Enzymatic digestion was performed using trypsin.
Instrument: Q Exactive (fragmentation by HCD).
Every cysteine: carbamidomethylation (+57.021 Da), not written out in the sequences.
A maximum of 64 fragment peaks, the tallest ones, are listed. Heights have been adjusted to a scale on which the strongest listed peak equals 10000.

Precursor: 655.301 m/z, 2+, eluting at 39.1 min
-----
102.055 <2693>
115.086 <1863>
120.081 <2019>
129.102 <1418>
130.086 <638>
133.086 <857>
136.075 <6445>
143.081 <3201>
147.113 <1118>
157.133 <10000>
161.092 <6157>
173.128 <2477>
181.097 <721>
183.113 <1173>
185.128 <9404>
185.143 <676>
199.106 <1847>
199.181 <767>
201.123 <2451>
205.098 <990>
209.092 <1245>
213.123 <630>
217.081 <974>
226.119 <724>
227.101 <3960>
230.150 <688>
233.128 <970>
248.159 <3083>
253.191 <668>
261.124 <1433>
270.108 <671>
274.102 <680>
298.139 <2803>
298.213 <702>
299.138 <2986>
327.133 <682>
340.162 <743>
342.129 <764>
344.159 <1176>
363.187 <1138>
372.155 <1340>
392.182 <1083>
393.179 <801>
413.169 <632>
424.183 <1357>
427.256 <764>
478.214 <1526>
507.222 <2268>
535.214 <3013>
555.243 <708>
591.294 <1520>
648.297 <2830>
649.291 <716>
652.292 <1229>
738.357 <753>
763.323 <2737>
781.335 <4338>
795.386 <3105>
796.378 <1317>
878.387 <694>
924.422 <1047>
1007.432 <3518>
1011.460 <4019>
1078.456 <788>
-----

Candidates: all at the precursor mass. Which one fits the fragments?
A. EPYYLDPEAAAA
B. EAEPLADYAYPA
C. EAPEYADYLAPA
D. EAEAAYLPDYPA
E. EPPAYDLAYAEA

Final answer: A, EPYYLDPEAAAA.

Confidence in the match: confident, 99%
Matched peaks: 102.06 = a1 | 136.08 = immonium Y | 143.08 = y2-H2O | 161.09 = y2 | 199.11 = a2 | 209.09 = b2-H2O | 227.10 = b2 | 298.14 = int(PEA) | 342.13 = int(DPE) | 372.16 = b3-H2O | 392.18 = int(YLD) | 424.18 = int(PYY) | 535.21 = b4-H2O | 555.24 = int(YYLD) | 648.30 = b5-H2O | 652.29 = int(PYYLD) | 763.32 = b6-H2O | 781.34 = b6 | 878.39 = b7 | 1007.43 = b8 | 1078.46 = b9